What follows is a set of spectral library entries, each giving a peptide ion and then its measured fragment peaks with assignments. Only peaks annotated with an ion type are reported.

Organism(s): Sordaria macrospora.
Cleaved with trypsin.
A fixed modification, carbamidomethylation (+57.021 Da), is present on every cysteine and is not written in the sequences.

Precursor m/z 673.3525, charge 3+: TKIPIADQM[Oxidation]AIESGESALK
147.113 10 y1
183.149 23 IP-CO internal
211.144 12 IP internal
216.098 4 DQ-CO internal
230.150 37 b2
243.134 4 IE internal
244.093 4 DQ internal
260.197 7 y2
274.102 3 ESG internal
282.182 3 PIA internal
315.129 3 ADQ internal
325.224 9 b3-H2O
343.234 47 b3
391.127 4 DQM[Oxidation] internal
397.208 9 PIAD internal
418.267 17 y4
553.371 4 b5
604.331 19 y6
691.364 46 y7
802.394 13 y8-H2O
820.402 100 y8
933.495 26 y9
1004.516 30 y10
Confidence in the match: 99%

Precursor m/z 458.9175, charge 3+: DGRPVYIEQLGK
101.069 4 Q immonium
102.055 8 E immonium
129.102 16 y1-H2O
130.086 5 y1-NH3
136.076 89 Y immonium
147.113 15 y1
169.134 4 PV-CO internal
186.124 6 y2-H2O
197.129 4 PV internal
204.134 27 y2
240.097 8 EQ-H2O internal
243.134 4 IE internal
258.108 11 EQ internal
299.171 2 QLG internal
317.218 27 y3
329.156 17 b3
344.205 2 y6++
344.675 2 b6++
353.181 4 IEQ-H2O internal
371.192 12 IEQ internal
410.254 3 GRPV internal
426.210 4 b4
427.266 8 y4-H2O
428.251 16 y4-NH3
445.278 12 y4
497.283 27 a5
525.278 83 b5
556.309 21 y5-H2O
557.298 2 y5-NH3
574.320 56 y5
660.348 36 a6
687.404 33 y6
688.340 100 b6
773.428 8 a7
801.425 11 b7
850.466 7 y7
930.462 2 b8
Confidence in the match: 99%

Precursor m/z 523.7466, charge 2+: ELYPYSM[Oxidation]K
84.045 2 E-H2O immonium
84.081 4 K-NH3 immonium
86.097 24 L/I immonium
102.055 2 a1
129.102 7 y1-H2O
136.075 100 Y immonium
147.113 3 y1
215.139 38 a2
225.123 6 b2-H2O
233.129 7 YP-CO internal
235.074 2 SM[Oxidation] internal
243.134 22 b2
261.124 3 YP internal
289.152 3 y5-CH4SO++
294.147 4 y2
317.182 7 y3-CH4SO
321.151 16 y5++
348.154 4 PYS internal
381.179 14 y3
402.681 2 y6++
480.246 6 y4-CH4SO
495.191 3 PYSM[Oxidation] internal
526.229 1 y4-H2O
544.242 9 y4
577.297 33 y5-CH4SO
623.282 3 y5-H2O
641.296 50 y5
740.361 10 y6-CH4SO
786.348 1 y6-H2O
804.358 8 y6
Confidence in the match: 99%

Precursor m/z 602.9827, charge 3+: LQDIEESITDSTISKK
129.102 10 y1-H2O
147.112 4 y1
173.128 4 SI-CO internal
201.123 32 SI internal
215.139 4 IT internal
217.083 4 ES internal
225.123 12 b2-NH3
229.118 17 DI internal
241.081 2 EE-H2O internal
242.149 21 b2
243.133 5 IE internal
244.092 11 QD internal
259.094 10 EE internal
275.207 3 y2
328.113 6 EES-H2O internal
340.150 7 b3-NH3
346.122 4 EES internal
357.176 15 b3
358.158 11 DIE internal
362.240 16 y3
440.240 2 y8++
442.266 3 a4
470.260 2 b4
475.321 6 y4
486.219 3 QDIE internal
487.201 6 DIEE internal
576.372 5 y5
599.300 4 b5
660.337 3 y12-H2O++
663.403 31 y6
778.429 29 y7
783.398 13 y14++
797.362 7 b7-H2O
815.368 5 b7
838.413 2 y15-H2O++
838.908 8 y15-NH3++
861.458 7 y8-H2O
879.476 100 y8
992.563 20 y9
1061.574 3 y10-H2O
1079.591 43 y10
1208.635 25 y11
1319.657 6 y12-H2O
1337.677 20 y12
Confidence in the match: 99%

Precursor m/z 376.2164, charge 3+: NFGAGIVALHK
84.081 9 K-NH3 immonium
86.097 100 L/I immonium
87.055 20 a1
101.071 14 GA-CO internal
110.071 25 H immonium
120.081 49 F immonium
129.066 9 GA internal
129.102 13 y1-H2O
130.086 7 y1-NH3
143.118 31 GI-CO internal
147.112 14 y1
171.112 10 GI internal
186.087 6 GAG internal
205.097 7 FG internal
234.124 40 a2
234.648 4 y4++
242.150 5 AGI internal
251.150 12 LH internal
262.118 7 b2
266.161 21 y2-H2O
284.170 36 y2
322.186 17 ALH internal
340.725 4 y6++
397.255 20 y3
404.755 11 y8++
421.255 7 VALH internal
430.171 12 b5-NH3
433.262 6 y9++
447.198 5 b5
450.281 5 y4-H2O
468.292 75 y4
543.254 4 b6-NH3
567.361 67 y5
680.447 6 y6
737.466 41 y7
Confidence in the match: 99%

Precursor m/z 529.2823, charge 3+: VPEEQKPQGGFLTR
169.133 6 a2
175.119 7 y1
186.087 4 QG internal
197.129 3 b2
199.107 15 PE-CO internal
226.120 1 PQ internal
227.102 14 PE internal
230.114 3 EQ-CO internal
240.099 2 EQ-H2O internal
257.161 2 QK internal
258.108 3 EQ internal
276.167 2 y2
356.145 6 PEE internal
369.141 4 EEQ-H2O internal
387.149 2 EEQ internal
389.250 2 y3
484.202 6 PEEQ internal
557.806 1 y10-NH3++
566.319 1 y10++
593.342 3 y5
612.297 3 PEEQK internal
650.360 16 y6
695.360 15 y12++
761.402 1 y7-NH3
778.421 7 y7
858.445 2 y8-NH3
875.477 100 y8
1003.565 6 y9
1131.630 2 y10
1242.657 10 y11-H2O
1260.672 11 y11
1371.695 9 y12-H2O
1468.740 2 y13-H2O
1486.762 30 y13
Confidence in the match: 99%